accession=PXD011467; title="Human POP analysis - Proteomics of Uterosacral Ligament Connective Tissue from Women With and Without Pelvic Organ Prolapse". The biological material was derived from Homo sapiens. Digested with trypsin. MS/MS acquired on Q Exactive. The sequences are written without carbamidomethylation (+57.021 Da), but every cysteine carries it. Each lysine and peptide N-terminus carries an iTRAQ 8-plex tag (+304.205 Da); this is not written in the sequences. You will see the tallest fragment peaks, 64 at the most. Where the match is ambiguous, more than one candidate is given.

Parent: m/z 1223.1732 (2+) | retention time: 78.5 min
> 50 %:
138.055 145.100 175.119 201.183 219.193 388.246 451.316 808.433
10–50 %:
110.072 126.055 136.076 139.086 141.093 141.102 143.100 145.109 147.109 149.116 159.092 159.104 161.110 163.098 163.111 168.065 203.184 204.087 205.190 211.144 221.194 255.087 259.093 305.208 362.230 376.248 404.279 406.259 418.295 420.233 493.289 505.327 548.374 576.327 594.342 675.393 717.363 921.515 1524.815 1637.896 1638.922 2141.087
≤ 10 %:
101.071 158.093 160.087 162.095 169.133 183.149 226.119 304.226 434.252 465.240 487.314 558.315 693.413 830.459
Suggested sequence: TSTVDLPIENQLLWQIDR
P(correct): 0.90
PTMs: only the fixed ones | Chemical formula: C102[13C]7H177N28[15N]O34 | Precursor error: +4.1 ppm | Intensity explained: 26% | Cleavages seen: 9 of 17 | Protein: Heat shock 70 kDa protein 4 (HSPA4, P34932) | Organism: Homo sapiens | Observed mass: 2444.332 Da | Residues whose order the peaks leave open: P7-L12, W14-D17
Peak annotations:
175.119	y1
717.363	y5
830.459	y6
1524.815	y12
1637.896	y13
406.259	b1
493.289	b2
594.342	b3
693.413	b4
808.433	b5
921.515	b6
158.093	y1-17
576.327	b3-18
675.393	b4-18
101.071	immonium Q
159.092	immonium W